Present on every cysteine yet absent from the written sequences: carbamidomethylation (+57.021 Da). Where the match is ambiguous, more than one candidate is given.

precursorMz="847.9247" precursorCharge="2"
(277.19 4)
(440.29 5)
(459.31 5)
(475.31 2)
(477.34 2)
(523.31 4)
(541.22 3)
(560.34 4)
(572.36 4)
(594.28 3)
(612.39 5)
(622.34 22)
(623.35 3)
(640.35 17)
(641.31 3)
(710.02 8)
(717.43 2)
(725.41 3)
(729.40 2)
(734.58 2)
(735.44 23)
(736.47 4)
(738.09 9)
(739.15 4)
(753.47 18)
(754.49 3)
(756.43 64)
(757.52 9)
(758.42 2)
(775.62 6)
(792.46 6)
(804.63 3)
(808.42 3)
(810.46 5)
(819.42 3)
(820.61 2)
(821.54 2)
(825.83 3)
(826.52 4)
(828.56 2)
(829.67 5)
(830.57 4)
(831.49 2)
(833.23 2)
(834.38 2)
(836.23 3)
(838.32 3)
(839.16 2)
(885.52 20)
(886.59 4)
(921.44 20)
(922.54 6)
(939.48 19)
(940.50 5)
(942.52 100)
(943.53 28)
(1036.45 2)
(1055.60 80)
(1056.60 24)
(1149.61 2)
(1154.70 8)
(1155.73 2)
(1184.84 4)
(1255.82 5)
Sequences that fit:
  FEYTVIGEPVNEAAR: 0.99
Mods: none; Molecular formula: C76H115N19O25; Calculated mass: 1693.8312 Da; Matched intensity: 84%; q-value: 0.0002; Neutral mass: 1693.835 Da; Order taken from the database: F1-E2, P9-V10, N11-R15
Marked peaks: 277.19 is b(2), 440.29 is b(3), 523.31 is b(4)-H2O, 541.22 is b(4), 560.34 is y(5), 612.39 is a(5), 622.34 is b(5)-H2O, 640.35 is b(5), 710.02 is y(13)^2, 725.41 is a(6), 735.44 is b(6)-H2O, 736.47 is b(6)-H2O iso1, 753.47 is b(6), 754.49 is b(6) iso1, 756.43 is y(7), 757.52 is y(7) iso1, 792.46 is b(7)-H2O, 810.46 is b(7), 885.52 is y(8), 886.59 is y(8) iso1, 921.44 is b(8)-H2O, 922.54 is b(8)-H2O iso1, 939.48 is b(8), 940.50 is b(8) iso1, 942.52 is y(9), 943.53 is y(9) iso1, 1055.60 is y(10), 1056.60 is y(10) iso1, 1154.70 is y(11), 1155.73 is y(11) iso1, 1255.82 is y(12)

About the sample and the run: Species: Mycobacterium tuberculosis variant bovis BCG. The sample: strain: BCG; material: membrane vesicles; extract: SDS-PAGE in-gel tryptic digest. Enzyme used for proteolysis: trypsin. MS used: LTQ Orbitrap Velos Pro. MS2 resolution: low (0.5 m/z tolerance).